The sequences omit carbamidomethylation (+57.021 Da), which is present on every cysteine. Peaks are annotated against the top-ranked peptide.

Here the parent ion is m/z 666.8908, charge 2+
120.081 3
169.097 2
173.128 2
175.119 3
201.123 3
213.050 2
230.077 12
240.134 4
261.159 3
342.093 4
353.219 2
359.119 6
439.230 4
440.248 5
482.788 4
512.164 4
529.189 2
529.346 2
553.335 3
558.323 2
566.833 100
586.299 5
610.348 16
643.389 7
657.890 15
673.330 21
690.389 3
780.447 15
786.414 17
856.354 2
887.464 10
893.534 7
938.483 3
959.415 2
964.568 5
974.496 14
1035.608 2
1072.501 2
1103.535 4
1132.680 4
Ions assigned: y1 +R = 175.119; y5 = 529.346; y6 +N = 643.389; y7 +H = 780.447; y8 +L = 893.534; y9 +A = 964.568; y9(2+) = 482.788; y10 +A = 1035.608; y11(2+) +P = 566.833; y12(2+) +S = 610.348; b2 +LS = 201.123; b5 +PAA = 440.248; b6 +L = 553.335; b7 +H = 690.389; y11-NH3(2+) = 558.323; a2 = 173.128; precursor-H2O(2+) = 657.890; PA internal = 169.097; PAA internal = 240.134; PAAL internal = 353.219
Possible identities:
1. LSPAALHNGLLAR, probability 99%
Modified residues: none; Formula: C59H101N19O16; Mass error: -0.2 ppm; Share of listed intensity explained: 62%; Order not fixed by the main ion series: G9-A12

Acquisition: Conditions of this sample: run type: standard. Acquired with HCD fragmentation. Material: synthetic peptides.